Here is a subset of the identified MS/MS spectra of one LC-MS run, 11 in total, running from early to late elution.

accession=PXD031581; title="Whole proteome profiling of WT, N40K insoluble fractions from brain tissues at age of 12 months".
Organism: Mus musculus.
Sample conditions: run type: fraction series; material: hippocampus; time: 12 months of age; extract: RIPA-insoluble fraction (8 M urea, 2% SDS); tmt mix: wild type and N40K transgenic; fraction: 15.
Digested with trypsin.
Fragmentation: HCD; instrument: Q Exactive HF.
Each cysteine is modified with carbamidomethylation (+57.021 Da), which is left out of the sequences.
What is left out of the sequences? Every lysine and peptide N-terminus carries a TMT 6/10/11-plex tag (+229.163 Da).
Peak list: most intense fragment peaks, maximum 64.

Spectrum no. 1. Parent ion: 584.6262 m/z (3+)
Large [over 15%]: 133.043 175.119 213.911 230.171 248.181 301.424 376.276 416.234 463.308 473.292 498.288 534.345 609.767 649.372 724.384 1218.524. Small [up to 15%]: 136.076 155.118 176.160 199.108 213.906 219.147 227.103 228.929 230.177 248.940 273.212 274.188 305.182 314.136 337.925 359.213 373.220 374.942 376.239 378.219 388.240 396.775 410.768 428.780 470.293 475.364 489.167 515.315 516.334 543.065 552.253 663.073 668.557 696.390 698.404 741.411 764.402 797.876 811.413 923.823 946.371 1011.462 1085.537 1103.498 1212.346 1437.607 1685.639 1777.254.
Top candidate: ERPESCDDASK 99%
Explained intensity: 54% | Order not shown by the fragments: P3-E4, S5-C6
Peak labels: 133.043 [Imm-C(cam)]; 230.171 [intact tag]; 314.136 [int(PES)]; 359.213 [b1]; 376.276 [y1]; 463.308 [y2]; 498.288 [b2-NH3]; 515.315 [b2]; 516.334 [y3-H2O]; 534.345 [y3]; 552.253 [b7^2]; 609.767 [b8^2]; 649.372 [y4]; 724.384 [b4-NH3]; 741.411 [b4]; 764.402 [y5]; 811.413 [b5-NH3]; 1011.462 [y7]; 1103.498 [b7]; 1218.524 [b8]

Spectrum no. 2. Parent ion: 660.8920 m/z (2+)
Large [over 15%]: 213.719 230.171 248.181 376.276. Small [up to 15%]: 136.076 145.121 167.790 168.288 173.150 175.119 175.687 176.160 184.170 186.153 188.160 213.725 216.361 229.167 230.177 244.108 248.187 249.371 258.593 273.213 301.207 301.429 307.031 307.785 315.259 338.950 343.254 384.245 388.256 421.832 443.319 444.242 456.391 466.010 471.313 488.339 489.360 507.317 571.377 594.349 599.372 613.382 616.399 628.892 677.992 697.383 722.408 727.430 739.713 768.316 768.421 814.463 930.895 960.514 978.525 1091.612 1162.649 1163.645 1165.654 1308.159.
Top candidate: LQQQSMK 99%
Explained intensity: 53% | Order not shown by the fragments: none
Peak labels: 230.171 [intact tag]; 315.259 [a1]; 343.254 [b1]; 376.276 [y1]; 443.319 [a2]; 471.313 [b2]; 507.317 [y2]; 571.377 [a3]; 594.349 [y3]; 599.372 [b3]; 722.408 [y4]; 727.430 [b4]; 814.463 [b5]; 960.514 [y6-H2O]; 978.525 [y6]

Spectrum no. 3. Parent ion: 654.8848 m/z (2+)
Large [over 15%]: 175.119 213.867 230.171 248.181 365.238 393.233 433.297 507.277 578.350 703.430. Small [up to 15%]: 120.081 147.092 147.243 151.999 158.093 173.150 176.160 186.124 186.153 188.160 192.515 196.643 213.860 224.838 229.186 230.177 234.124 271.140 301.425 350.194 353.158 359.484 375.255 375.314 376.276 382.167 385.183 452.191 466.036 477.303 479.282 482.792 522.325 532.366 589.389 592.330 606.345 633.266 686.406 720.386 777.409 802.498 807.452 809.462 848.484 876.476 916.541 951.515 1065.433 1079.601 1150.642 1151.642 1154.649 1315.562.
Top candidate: YNVNGVGK 90%
Explained intensity: 60% | Order not shown by the fragments: none
Peak labels: 230.171 [intact tag]; 271.140 [int(VNG)]; 365.238 [a1]; 376.276 [y1]; 385.183 [int(NVNG)]; 393.233 [b1]; 433.297 [y2]; 479.282 [a2]; 507.277 [b2]; 532.366 [y3]; 578.350 [a3]; 589.389 [y4]; 606.345 [b3]; 686.406 [y5-NH3]; 703.430 [y5]; 720.386 [b4]; 777.409 [b5]; 802.498 [y6]; 848.484 [a6]; 876.476 [b6]; 916.541 [y7]

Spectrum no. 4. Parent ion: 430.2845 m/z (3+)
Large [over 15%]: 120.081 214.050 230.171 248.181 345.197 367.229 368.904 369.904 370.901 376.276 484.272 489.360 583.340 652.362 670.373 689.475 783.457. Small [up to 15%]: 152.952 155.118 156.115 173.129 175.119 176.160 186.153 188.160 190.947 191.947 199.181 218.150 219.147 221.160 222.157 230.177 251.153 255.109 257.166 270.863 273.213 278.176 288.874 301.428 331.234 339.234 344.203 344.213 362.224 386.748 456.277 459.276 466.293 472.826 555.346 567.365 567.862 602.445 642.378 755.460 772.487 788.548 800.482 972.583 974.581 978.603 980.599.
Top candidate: DRVSLIK 99%
Explained intensity: 49% | Order not shown by the fragments: none
Peak labels: 230.171 [intact tag]; 251.153 [b2^2]; 344.203 [b4^2]; 345.197 [b1]; 376.276 [y1]; 472.826 [y6^2]; 484.272 [b2-NH3]; 489.360 [y2]; 583.340 [b3-NH3]; 602.445 [y3]; 670.373 [b4-NH3]; 689.475 [y4]; 772.487 [a5]; 783.457 [b5-NH3]; 788.548 [y5]; 800.482 [b5]

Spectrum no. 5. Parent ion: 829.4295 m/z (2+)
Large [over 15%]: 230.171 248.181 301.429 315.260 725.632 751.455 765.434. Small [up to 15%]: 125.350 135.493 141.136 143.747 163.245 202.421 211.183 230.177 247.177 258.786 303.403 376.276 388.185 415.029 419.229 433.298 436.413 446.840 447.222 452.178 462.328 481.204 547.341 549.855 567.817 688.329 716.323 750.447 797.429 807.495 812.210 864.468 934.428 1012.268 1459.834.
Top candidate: GCM(+15.99)GEAFLNGK 90%
Explained intensity: 33% | Order not shown by the fragments: G1-C2, M3-A6, F7-L8
Peak labels: 230.171 [intact tag]; 376.276 [y1]; 419.229 [a2]; 433.298 [y2]; 447.222 [b2]; 547.341 [y3]; 716.323 [b5-CH4SO]; 797.429 [prec-CH4SO^2]; 807.495 [y5]; 934.428 [b7-CH4SO]

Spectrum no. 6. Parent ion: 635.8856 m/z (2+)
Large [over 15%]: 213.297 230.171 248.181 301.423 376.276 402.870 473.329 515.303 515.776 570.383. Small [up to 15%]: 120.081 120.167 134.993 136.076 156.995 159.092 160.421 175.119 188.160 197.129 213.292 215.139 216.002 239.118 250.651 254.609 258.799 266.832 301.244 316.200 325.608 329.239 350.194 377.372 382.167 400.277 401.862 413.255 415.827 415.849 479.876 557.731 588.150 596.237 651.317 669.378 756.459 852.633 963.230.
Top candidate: VADWPPK 90%
Explained intensity: 39% | Order not shown by the fragments: none
Peak labels: 159.092 [Imm-W]; 230.171 [intact tag]; 301.244 [a1]; 329.239 [b1]; 376.276 [y1]; 400.277 [b2]; 473.329 [y2]; 515.303 [b3]; 570.383 [y3]; 756.459 [y4]

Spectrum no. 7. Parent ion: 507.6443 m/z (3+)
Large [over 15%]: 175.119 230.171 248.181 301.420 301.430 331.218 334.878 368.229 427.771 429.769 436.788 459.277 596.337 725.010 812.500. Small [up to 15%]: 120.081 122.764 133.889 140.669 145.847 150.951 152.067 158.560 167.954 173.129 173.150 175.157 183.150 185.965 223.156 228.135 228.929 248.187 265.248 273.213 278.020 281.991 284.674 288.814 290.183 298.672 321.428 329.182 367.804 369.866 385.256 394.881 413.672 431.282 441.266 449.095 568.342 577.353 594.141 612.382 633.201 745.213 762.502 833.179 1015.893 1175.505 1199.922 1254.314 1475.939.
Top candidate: TQHLSLQVPLR 99%
Explained intensity: 41% | Order not shown by the fragments: S5-L6, Q7-V8, P9-L10
Peak labels: 175.119 [y1]; 230.171 [intact tag]; 298.672 [b3^2]; 329.182 [int(SLQ)]; 331.218 [b1]; 368.229 [y3-NH3]; 385.256 [y3]; 431.282 [a2]; 441.266 [b2-H2O]; 459.277 [b2]; 568.342 [a3]; 596.337 [b3]; 612.382 [y5]; 812.500 [y7]

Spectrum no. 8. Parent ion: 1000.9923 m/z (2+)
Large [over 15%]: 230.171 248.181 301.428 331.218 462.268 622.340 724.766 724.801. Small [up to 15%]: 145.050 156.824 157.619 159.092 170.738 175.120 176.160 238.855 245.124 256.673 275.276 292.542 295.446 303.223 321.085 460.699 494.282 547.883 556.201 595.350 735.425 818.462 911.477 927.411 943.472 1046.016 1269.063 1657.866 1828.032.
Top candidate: TYQIM(+15.99)WANNGDSISR 90%
Explained intensity: 43% | Order not shown by the fragments: M5-D11, S12-S14
Peak labels: 159.092 [Imm-W]; 175.120 [y1]; 230.171 [intact tag]; 245.124 [y2-NH3]; 303.223 [a1]; 331.218 [b1]; 462.268 [y4]; 494.282 [b2]; 622.340 [b3]; 735.425 [b4]; 818.462 [b5-CH4SO]

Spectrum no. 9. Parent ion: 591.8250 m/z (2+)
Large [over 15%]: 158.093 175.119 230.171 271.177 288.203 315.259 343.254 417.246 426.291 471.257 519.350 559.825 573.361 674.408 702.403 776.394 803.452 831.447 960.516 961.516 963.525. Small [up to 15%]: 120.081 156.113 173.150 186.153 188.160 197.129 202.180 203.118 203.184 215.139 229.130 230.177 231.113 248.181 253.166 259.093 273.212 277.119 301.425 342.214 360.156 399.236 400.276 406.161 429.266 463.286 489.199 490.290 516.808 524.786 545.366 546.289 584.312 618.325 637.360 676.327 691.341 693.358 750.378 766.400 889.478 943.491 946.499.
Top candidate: LM(+15.99)FEELR 99%
Explained intensity: 62% | Order not shown by the fragments: none
Peak labels: 120.081 [Imm-F]; 158.093 [y1-NH3]; 175.119 [y1]; 230.171 [intact tag]; 271.177 [y2-NH3]; 288.203 [y2]; 315.259 [a1]; 343.254 [b1]; 399.236 [y3-H2O]; 406.161 [int(FEE)]; 417.246 [y3]; 426.291 [b2-CH4SO]; 490.290 [b2]; 546.289 [y4]; 559.825 [prec-CH4SO^2]; 573.361 [b3-CH4SO]; 637.360 [b3]; 676.327 [y5-NH3]; 693.358 [y5]; 702.403 [b4-CH4SO]; 766.400 [b4]; 776.394 [y6-CH4SO]; 831.447 [b5-CH4SO]

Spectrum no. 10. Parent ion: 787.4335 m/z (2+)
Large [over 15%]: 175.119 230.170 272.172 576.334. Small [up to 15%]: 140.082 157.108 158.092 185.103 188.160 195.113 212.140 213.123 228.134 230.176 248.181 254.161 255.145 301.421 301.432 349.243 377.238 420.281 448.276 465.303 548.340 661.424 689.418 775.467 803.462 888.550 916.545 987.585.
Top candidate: FAQLNLAAEDPR 99%
Explained intensity: 93% | Order not shown by the fragments: A8-D10
Peak labels: 157.108 [y1-H2O]; 158.092 [y1-NH3]; 175.119 [y1]; 228.134 [int(LN)]; 230.170 [intact tag]; 254.161 [y2-H2O]; 255.145 [y2-NH3]; 272.172 [y2]; 349.243 [a1]; 377.238 [b1]; 420.281 [a2]; 448.276 [b2]; 548.340 [a3]; 576.334 [b3]; 661.424 [a4]; 689.418 [b4]; 775.467 [a5]; 803.462 [b5]; 888.550 [a6]; 916.545 [b6]; 987.585 [b7]

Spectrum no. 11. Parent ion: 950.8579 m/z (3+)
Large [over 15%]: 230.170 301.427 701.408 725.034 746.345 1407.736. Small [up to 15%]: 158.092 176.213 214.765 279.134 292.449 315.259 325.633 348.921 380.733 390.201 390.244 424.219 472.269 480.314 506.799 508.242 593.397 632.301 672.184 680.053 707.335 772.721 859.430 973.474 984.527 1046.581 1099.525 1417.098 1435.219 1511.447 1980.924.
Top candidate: CNQNINLKPPTQPADQLVWR 90%
Explained intensity: 47% | Order not shown by the fragments: N2-Q3, L7-K8, P9-Q12, P13-D15, Q16-R20
Peak labels: 158.092 [y1-NH3]; 230.170 [intact tag]; 390.201 [b1]; 424.219 [int(PPTQ)]; 632.301 [b3]; 701.408 [y5]; 746.345 [b4]; 859.430 [b5]; 973.474 [b6]; 984.527 [y8]; 1407.736 [y12]